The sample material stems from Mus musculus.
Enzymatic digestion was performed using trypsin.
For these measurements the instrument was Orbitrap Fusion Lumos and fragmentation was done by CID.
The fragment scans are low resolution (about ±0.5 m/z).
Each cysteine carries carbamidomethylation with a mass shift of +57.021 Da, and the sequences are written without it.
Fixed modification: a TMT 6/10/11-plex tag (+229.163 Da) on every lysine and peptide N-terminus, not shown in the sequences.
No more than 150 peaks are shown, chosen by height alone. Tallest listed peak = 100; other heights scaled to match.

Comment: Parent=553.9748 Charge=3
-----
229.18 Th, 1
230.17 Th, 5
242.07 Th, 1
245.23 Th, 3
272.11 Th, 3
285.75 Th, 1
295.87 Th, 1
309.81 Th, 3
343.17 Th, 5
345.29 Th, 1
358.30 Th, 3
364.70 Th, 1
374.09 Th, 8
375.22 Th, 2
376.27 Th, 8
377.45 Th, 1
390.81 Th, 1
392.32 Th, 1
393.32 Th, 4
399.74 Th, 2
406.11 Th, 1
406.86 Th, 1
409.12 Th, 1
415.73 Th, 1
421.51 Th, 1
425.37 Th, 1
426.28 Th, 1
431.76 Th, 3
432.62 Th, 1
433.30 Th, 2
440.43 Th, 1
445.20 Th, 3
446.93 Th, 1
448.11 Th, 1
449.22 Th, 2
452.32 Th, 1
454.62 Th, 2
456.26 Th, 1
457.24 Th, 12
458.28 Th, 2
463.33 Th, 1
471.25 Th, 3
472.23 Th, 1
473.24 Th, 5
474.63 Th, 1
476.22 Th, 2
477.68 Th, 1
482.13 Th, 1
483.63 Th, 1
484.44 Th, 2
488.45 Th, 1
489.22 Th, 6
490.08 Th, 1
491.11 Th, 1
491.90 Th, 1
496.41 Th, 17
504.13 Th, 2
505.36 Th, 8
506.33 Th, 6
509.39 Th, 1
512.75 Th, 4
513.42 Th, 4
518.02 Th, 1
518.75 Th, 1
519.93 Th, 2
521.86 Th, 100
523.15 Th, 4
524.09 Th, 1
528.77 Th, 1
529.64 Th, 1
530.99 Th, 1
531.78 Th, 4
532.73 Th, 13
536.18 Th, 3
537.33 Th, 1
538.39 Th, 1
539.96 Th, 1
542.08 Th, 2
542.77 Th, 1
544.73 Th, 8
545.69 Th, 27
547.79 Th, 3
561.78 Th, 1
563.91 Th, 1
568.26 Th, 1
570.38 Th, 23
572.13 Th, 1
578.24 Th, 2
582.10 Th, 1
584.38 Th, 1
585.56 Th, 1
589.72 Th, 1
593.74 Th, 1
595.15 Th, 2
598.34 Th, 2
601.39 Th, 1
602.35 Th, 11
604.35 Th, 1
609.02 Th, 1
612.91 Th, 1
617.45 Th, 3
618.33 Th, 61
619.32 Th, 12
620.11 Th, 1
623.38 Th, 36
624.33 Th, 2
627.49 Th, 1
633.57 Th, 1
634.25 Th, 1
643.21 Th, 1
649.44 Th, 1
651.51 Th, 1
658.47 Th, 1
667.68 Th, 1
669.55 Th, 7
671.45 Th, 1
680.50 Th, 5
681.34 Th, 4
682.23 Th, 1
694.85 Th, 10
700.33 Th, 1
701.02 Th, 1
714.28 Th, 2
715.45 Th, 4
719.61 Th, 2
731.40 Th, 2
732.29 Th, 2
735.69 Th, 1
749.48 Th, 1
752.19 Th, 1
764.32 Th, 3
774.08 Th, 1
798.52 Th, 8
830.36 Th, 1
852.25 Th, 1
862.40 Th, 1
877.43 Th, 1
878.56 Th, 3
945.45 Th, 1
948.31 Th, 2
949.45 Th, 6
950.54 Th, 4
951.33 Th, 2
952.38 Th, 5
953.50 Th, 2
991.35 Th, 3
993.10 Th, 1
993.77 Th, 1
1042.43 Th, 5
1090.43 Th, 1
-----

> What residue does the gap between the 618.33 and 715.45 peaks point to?
Gap: 97.12 | Match: proline (P) | Residue mass: 97.05

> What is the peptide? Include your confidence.
QFIPM(ox)EVINAPR
Posterior probability: 99%

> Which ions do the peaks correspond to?
272.11 is y2 | 343.17 is y3 | 358.30 is b1 | 399.74 is y7²⁺ | 457.24 is y4 | 458.28 is y4 isotope | 473.24 is y8²⁺ | 496.41 is b6²⁺ | 505.36 is b2 | 521.86 is y9²⁺ | 545.69 is b7²⁺ | 570.38 is y5 | 602.35 is b8²⁺ | 618.33 is b3 | 619.32 is b3 isotope | 669.55 is y6 | 694.85 is b10²⁺ | 715.45 is b4 | 798.52 is y7 | 1042.43 is y9

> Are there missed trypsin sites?
Count: 0.

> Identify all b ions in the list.
b1, b2, b3, b4, b6, b7, b8 and b10.